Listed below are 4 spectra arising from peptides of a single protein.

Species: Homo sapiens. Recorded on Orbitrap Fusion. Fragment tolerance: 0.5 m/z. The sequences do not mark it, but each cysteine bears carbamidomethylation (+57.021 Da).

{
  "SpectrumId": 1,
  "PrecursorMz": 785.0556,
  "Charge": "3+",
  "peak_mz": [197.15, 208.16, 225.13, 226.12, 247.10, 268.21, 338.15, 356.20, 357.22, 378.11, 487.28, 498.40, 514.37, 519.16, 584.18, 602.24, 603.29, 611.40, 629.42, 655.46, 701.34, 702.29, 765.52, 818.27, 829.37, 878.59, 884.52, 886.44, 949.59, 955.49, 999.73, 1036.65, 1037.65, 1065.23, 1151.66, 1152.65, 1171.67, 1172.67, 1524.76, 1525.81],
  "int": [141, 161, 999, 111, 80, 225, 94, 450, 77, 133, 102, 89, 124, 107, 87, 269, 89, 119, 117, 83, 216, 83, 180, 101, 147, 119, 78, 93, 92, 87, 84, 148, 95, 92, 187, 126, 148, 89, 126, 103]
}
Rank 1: SHMMDVQGSTQDSAIK(+8.01)DFVLK(+8.01)
Confidence: 99%
Fragment ions:
- a(2), 197.15
- b(2), 225.13
- y(2), 268.21
- b(3)-H2O, 338.15
- b(3), 356.20
- b(3) 13C, 357.22
- b(4) or b(9)^2+, 487.28
- y(4), 514.37
- b(5)-H2O, 584.18
- b(5), 602.24
- b(5) 13C, 603.29
- y(5)-H2O, 611.40
- y(5), 629.42
- b(6), 701.34
- b(6) 13C, 702.29
- y(6), 765.52
- b(7), 829.37
- y(7), 878.59
- b(8), 886.44
- y(8), 949.59
- b(9)-H2O, 955.49
- y(18)^2+, 999.73
- y(9), 1036.65
- y(9) 13C, 1037.65
- y(19)^2+, 1065.23
- y(10), 1151.66
- y(10) 13C, 1152.65
- y(14), 1524.76
- y(14) 13C, 1525.81

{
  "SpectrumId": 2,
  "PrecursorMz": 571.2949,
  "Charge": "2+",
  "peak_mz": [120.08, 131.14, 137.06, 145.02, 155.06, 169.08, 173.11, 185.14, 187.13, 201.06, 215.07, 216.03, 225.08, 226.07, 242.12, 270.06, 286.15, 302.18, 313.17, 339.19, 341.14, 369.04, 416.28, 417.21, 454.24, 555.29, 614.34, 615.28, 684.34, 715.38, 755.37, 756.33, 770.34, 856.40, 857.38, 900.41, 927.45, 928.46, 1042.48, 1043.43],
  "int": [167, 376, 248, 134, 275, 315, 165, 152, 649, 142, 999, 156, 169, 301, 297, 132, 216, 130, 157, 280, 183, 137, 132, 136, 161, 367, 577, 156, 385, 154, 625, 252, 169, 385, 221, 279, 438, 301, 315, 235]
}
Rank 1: VDATAETDLAK(+8.01)
Confidence: 99%
Fragment ions:
- y(1)-H2O, 137.06
- y(1), 155.06
- a(2), 187.13
- b(2), 215.07
- y(2), 226.07
- b(3), 286.15
- y(3), 339.19
- y(4), 454.24
- y(5), 555.29
- y(6), 684.34
- y(7), 755.37
- y(7) 13C, 756.33
- y(8), 856.40
- y(8) 13C, 857.38
- y(9), 927.45
- y(9) 13C, 928.46
- y(10), 1042.48
- y(10) 13C, 1043.43

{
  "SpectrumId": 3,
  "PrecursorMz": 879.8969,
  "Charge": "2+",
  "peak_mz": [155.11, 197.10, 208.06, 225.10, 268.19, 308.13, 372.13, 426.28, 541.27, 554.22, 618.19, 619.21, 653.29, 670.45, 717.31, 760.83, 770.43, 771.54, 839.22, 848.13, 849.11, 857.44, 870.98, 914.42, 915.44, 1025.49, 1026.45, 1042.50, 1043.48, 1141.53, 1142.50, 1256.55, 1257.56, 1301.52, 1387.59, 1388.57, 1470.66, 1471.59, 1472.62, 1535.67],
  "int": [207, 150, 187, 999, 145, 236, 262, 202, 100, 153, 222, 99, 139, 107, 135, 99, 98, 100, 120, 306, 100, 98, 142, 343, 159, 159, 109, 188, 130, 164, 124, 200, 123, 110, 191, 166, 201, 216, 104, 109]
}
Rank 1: SHM(+15.99)MDVQGSTQDSAIK(+8.01)
Confidence: 95%
Fragment ions:
- y(1), 155.11
- a(2), 197.10
- b(2)-NH3, 208.06
- b(2), 225.10
- y(2), 268.19
- b(3), 372.13
- y(4), 426.28
- y(5), 541.27
- b(5), 618.19
- b(5) 13C, 619.21
- b(6), 717.31
- y(7), 770.43
- y(8), 857.44
- prec-H2O^2+, 870.98
- y(9), 914.42
- y(9) 13C, 915.44
- y(10)-NH3, 1025.49
- y(10)-NH3 13C, 1026.45
- y(10), 1042.50
- y(10) 13C, 1043.48
- y(11), 1141.53
- y(11) 13C, 1142.50
- y(12), 1256.55
- y(12) 13C, 1257.56
- y(13), 1387.59
- y(13) 13C, 1388.57

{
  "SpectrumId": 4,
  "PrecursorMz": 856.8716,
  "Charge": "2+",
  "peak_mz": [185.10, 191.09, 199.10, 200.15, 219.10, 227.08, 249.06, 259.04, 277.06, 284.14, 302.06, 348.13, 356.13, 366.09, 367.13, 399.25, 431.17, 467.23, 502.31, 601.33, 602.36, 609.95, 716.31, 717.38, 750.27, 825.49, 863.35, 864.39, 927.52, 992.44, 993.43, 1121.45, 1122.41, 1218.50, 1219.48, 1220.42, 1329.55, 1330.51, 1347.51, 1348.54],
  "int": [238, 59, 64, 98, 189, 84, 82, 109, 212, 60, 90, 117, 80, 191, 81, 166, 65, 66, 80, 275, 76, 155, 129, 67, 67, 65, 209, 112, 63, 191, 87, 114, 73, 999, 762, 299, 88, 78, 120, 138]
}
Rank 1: FAM(+15.99)EPEEFDSDTLR(+10.01)
Confidence: 99%
Fragment ions:
- y(1), 185.10
- a(2), 191.09
- b(2), 219.10
- b(3)-H2O, 348.13
- b(3), 366.09
- y(3), 399.25
- a(4), 467.23
- y(5), 601.33
- y(5) 13C, 602.36
- y(10)^2+, 609.95
- y(6), 716.31
- y(6) 13C, 717.38
- y(7), 863.35
- y(7) 13C, 864.39
- y(8), 992.44
- y(8) 13C, 993.43
- y(9), 1121.45
- y(9) 13C, 1122.41
- y(10), 1218.50
- y(10) 13C, 1219.48
- y(11)-H2O, 1329.55
- y(11), 1347.51

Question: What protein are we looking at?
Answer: Protein disulfide-isomerase A4 (PDIA4, P13667).

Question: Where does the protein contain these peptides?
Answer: VDATAETDLAK (235-245), SHMMDVQGSTQDSAIK (371-386), SHMMDVQGSTQDSAIKDFVLK (371-391), FAMEPEEFDSDTLR (486-499).

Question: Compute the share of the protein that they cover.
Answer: Covered residues: 46/645 (7%).